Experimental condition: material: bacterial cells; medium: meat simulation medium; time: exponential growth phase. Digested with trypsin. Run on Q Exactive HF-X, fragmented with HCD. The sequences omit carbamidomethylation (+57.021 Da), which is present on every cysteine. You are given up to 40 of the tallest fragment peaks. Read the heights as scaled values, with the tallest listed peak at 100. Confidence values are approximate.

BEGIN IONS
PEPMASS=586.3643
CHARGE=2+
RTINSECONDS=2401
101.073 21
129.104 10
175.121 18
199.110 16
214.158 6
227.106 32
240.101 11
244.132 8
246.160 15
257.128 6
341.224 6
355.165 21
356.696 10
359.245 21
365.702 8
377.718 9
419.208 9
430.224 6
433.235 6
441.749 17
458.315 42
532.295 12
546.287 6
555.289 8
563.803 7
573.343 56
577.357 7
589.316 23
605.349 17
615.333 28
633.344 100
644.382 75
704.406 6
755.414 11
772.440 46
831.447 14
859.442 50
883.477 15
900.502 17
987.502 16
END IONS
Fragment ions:
y6	704.406
y2-NH3	244.132
a1	101.073
a2	214.158
parent-H2O^2+	577.357
Top hit: QLLLSIKDNK
Conf.: 0.60
Neutral mass: 1170.714 Da